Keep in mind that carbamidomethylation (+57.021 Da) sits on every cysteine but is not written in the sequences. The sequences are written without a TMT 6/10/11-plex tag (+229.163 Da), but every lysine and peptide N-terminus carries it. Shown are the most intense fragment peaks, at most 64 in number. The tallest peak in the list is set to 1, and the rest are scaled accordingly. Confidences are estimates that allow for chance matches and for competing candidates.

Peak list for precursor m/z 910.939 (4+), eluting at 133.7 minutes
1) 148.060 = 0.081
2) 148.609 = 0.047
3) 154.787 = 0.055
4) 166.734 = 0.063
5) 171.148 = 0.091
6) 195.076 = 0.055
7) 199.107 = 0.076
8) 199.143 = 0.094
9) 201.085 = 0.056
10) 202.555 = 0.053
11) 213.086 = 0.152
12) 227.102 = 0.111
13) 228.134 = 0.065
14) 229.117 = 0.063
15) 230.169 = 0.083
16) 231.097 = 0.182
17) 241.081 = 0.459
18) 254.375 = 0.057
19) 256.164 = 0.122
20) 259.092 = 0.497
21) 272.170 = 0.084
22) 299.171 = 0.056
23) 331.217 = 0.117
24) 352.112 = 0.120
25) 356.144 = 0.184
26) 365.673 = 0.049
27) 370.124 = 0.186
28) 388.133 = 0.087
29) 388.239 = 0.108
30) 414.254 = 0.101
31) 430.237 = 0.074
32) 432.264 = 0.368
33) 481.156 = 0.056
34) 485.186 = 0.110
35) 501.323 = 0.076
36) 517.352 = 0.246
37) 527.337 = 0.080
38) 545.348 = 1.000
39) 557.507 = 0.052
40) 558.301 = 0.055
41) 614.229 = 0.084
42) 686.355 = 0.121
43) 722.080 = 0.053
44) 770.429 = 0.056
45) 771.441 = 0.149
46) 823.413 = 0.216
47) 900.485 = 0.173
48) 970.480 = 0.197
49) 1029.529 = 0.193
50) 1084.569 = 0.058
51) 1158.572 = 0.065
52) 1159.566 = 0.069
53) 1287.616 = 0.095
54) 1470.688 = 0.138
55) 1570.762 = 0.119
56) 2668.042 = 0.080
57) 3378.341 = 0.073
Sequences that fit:
- TTIPEEEEEEEEAAGVVVEEELFHQQGTPR: firm, 99%
Mods: only the fixed ones | Explained intensity: 81% | Bond coverage: 15 of 29 | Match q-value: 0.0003 | Organism: Homo sapiens
Interpreted peaks:
* 272.170 = y2
* 430.237 = y4
* 558.301 = y5
* 686.355 = y6
* 823.413 = y7
* 970.480 = y8
* 1470.688 = y12
* 331.217 = b1
* 432.264 = b2
* 545.348 = b3
* 771.441 = b5
* 900.485 = b6
* 1029.529 = b7
* 1158.572 = b8
* 1287.616 = b9
* 414.254 = b2-H2O
* 527.337 = b3-H2O
* 517.352 = a3
* 171.148 = internal-VV-CO
* 199.107 = internal-TP
* 199.143 = internal-VV
* 201.085 = internal-EA
* 227.102 = internal-PE
* 228.134 = internal-AGV
* 229.117 = internal-VE
* 231.097 = internal-EE-CO
* 241.081 = internal-EE-H2O
* 256.164 = internal-GVV
* 259.092 = internal-EE
* 299.171 = internal-AAGV
* 356.144 = internal-PEE
* 370.124 = internal-EEE-H2O
* 388.133 = internal-EEE
* 485.186 = internal-PEEE
* 614.229 = internal-PEEEE
* 230.169 = tag ion
* 1159.566 = b8 M+1

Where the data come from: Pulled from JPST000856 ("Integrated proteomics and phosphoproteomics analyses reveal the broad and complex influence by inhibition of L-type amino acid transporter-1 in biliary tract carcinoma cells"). Sample origin: Homo sapiens. Sample details: strain: KKU-213; material: biliary tract cancer cells; extract: whole proteome. The proteins were cleaved with trypsin. The peptides were measured on Q Exactive.